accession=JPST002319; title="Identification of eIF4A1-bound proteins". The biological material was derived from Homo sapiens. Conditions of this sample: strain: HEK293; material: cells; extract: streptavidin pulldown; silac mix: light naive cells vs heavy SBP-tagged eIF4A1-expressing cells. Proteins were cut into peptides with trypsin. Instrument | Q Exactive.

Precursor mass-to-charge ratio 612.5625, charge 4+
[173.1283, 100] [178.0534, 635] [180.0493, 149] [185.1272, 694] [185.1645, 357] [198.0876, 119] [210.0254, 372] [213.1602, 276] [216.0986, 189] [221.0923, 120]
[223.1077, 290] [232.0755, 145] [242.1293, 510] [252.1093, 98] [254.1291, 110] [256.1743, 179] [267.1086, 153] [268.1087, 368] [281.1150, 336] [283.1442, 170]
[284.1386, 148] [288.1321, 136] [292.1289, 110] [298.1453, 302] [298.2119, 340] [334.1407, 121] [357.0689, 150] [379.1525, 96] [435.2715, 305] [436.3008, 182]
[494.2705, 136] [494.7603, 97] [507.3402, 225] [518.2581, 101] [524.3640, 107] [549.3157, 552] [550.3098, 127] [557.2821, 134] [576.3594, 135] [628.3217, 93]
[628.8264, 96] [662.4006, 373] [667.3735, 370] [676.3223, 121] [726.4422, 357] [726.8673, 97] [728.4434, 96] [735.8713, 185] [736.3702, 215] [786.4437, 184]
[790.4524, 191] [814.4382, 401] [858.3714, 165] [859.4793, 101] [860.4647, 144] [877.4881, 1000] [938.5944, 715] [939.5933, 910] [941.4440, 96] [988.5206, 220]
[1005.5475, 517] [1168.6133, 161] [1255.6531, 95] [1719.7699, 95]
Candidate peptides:
- K[Label:13C(6)15N(2)]LSVAC[Carbamidomethyl]FYGGTSYQSQINHIR[Label:13C(6)15N(4)] (confident)
Elemental formula: C95[13C]12H165N25[15N]6O32S; Monoisotopic mass: 2446.2182 Da; Error: +1.1 ppm; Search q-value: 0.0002; Measured neutral mass: 2446.221 Da
Fragment annotation:
[173.1283, 100] [unassigned] [178.0534, 635] [unassigned] [180.0493, 149] [unassigned] [185.1272, 694] [y1] [185.1645, 357] [unassigned] [198.0876, 119] [int(QS-H2O)] [210.0254, 372] [unassigned] [213.1602, 276] [unassigned] [216.0986, 189] [int(QS)] [221.0923, 120] [int(YG)]
[223.1077, 290] [unassigned] [232.0755, 145] [int(AC[Carbamidomethyl])] [242.1293, 510] [unassigned] [252.1093, 98] [int(NH)] [254.1291, 110] [unassigned] [256.1743, 179] [unassigned] [267.1086, 153] [unassigned] [268.1087, 368] [unassigned] [281.1150, 336] [unassigned] [283.1442, 170] [unassigned]
[284.1386, 148] [unassigned] [288.1321, 136] [unassigned] [292.1289, 110] [int(YQ)] [298.1453, 302] [unassigned] [298.2119, 340] [y2] [334.1407, 121] [unassigned] [357.0689, 150] [unassigned] [379.1525, 96] [unassigned] [435.2715, 305] [y3] [436.3008, 182] [b4]
[494.2705, 136] [y8-H2O(2+)] [494.7603, 97] [y8-NH3(2+)] [507.3402, 225] [b5] [518.2581, 101] [unassigned] [524.3640, 107] [unassigned] [549.3157, 552] [y4] [550.3098, 127] [unassigned] [557.2821, 134] [unassigned] [576.3594, 135] [unassigned] [628.3217, 93] [y10(2+)]
[628.8264, 96] [y10(2+) 13C] [662.4006, 373] [y5] [667.3735, 370] [b6] [676.3223, 121] [unassigned] [726.4422, 357] [unassigned] [726.8673, 97] [y13-H2O(2+)] [728.4434, 96] [unassigned] [735.8713, 185] [y13(2+)] [736.3702, 215] [y13(2+) 13C] [786.4437, 184] [a7]
[790.4524, 191] [y6] [814.4382, 401] [b7] [858.3714, 165] [unassigned] [859.4793, 101] [y7-H2O] [860.4647, 144] [y7-NH3] [877.4881, 1000] [y7] [938.5944, 715] [unassigned] [939.5933, 910] [unassigned] [941.4440, 96] [b17-NH3(2+)] [988.5206, 220] [y8-NH3]
[1005.5475, 517] [y8] [1168.6133, 161] [y9] [1255.6531, 95] [y10] [1719.7699, 95] [unassigned]